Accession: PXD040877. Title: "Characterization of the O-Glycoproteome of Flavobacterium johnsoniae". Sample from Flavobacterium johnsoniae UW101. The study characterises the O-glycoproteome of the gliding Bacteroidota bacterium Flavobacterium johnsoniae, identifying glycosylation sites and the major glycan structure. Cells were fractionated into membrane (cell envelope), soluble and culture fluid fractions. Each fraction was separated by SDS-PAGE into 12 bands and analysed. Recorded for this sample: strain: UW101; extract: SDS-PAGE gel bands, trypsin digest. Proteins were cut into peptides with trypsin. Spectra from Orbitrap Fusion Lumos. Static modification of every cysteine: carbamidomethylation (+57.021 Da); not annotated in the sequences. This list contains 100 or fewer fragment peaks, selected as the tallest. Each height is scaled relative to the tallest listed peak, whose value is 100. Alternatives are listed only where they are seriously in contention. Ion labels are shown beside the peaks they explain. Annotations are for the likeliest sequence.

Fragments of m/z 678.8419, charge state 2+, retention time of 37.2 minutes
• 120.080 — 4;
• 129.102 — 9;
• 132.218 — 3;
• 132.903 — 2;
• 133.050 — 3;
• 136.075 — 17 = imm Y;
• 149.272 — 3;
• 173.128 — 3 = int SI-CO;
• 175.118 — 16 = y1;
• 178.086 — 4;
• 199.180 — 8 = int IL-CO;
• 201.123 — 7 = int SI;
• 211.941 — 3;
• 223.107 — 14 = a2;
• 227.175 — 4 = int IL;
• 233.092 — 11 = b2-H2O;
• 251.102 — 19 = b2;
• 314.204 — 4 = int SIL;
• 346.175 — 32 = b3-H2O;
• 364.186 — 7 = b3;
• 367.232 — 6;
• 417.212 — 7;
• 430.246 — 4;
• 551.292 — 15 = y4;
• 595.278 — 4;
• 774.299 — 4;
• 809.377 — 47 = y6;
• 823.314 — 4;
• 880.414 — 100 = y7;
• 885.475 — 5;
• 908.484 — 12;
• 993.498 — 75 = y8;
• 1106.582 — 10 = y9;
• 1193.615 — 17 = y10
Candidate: YSILAEEYNVR
Confidence: 99%
Modified residues: none
Molecular formula: C61H93N15O20
Calculated monoisotopic mass: 1355.6721 Da
Error: -2.1 ppm
Intensity explained: 84%
Neutral mass: 1355.669 Da
Order taken from the database: Y8-V10